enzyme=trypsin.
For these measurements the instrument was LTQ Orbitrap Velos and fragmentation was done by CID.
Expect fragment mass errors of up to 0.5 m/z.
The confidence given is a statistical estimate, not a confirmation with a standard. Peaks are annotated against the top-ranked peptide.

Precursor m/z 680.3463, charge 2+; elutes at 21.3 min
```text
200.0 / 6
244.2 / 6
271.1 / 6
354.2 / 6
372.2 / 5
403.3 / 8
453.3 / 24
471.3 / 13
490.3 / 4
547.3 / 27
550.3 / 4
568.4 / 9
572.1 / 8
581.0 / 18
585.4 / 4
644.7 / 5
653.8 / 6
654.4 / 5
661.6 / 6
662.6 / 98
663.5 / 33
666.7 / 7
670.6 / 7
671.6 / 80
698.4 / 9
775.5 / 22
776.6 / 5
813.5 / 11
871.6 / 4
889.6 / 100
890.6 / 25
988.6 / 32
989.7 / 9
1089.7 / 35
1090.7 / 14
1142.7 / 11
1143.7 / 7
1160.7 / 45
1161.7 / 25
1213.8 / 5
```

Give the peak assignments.
403.3 (y4); 490.3 (y5 +S); 547.3 (y6 +G); 662.6 (y7 +D); 775.5 (y8 +L); 889.6 (y9 +N); 988.6 (y10 +V); 1089.7 (y11 +T); 1160.7 (y12 +A); 581.0 (y12++); 271.1 (b3 +AQA); 372.2 (b4 +T); 471.3 (b5 +V); 585.4 (b6 +N); 698.4 (b7 +L); 813.5 (b8 +D); 1142.7 (b12); 1213.8 (b13 +A); 871.6 (y9-H2O); 354.2 (b4-H2O); 453.3 (b5-H2O); 568.4 (b6-NH3); 671.6 (precursor-H2O++); 663.5 (y7 iso1); 776.6 (y8 iso1); 890.6 (y9 iso1); 989.7 (y10 iso1); 1090.7 (y11 iso1); 1161.7 (y12 iso1)

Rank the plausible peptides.
AQATVNLDGSGQAK
Match confidence: very high